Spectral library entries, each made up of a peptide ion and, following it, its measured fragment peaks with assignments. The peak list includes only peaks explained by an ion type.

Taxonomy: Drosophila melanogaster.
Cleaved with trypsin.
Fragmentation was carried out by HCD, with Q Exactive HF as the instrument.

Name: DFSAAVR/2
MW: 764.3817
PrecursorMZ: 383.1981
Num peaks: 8
72.081 34 immonium V
120.081 49 immonium F
175.119 11 y1
235.108 100 a2
263.101 9 b2
345.226 13 y3
416.264 27 y4
503.293 60 y5
Assignment confidence: fairly confident

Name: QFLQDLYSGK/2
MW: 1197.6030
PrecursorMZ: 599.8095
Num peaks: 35
84.045 17 immonium Q-NH3
84.081 11 immonium K-NH3
86.097 100 immonium L/I
101.072 14 a1
120.081 24 immonium F
129.102 22 y1-H2O
130.086 12 y1-NH3
136.076 40 immonium Y
147.113 25 y1
186.125 7 y2-H2O
204.135 20 y2
242.150 13 internal LQ
244.094 8 internal QD
248.139 27 a2
258.124 13 b2-H2O
259.107 6 b2-NH3
276.135 11 b2
291.166 48 y3
357.177 16 internal LQD
371.211 7 b3-H2O
372.192 12 b3-NH3
389.218 9 b3
454.229 30 y4
567.314 21 y5
590.804 49 parent-H2O^2+
614.299 21 b5-H2O
615.280 11 b5-NH3
682.344 39 y6
727.380 15 b6-H2O
792.392 9 y7-H2O
793.378 29 y7-NH3
810.398 40 y7
890.445 6 b7-H2O
923.483 38 y8
1070.550 7 y9
Assignment confidence: confident

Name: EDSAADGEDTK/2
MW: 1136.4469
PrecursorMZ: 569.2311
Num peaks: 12
217.082 12 a2
227.066 24 b2-H2O
245.077 21 b2
248.160 37 y2
314.099 45 b3-H2O
363.190 15 y3
385.136 32 b4-H2O
549.251 64 y5
664.279 91 y6
735.318 100 y7
806.356 18 y8
893.386 29 y9
Assignment confidence: confident

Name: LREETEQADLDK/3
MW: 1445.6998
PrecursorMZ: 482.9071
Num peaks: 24
101.072 24 immonium Q
102.056 47 immonium E
129.103 39 y1-H2O
130.086 22 y1-NH3
147.113 41 y1
191.119 32 b3-H2O^2+
231.099 12 internal ET
253.166 25 b2-NH3
262.140 68 y2
270.192 15 b2
371.242 11 a3
375.224 43 y3
490.254 60 y4
500.284 23 a4
528.281 80 b4
561.291 100 y5
601.334 14 a5
611.318 62 b5-H2O
629.332 62 b5
671.341 21 y6-H2O
672.326 79 y6-NH3
689.350 62 y6
758.372 74 b6
800.388 16 y7-H2O
Assignment confidence: confident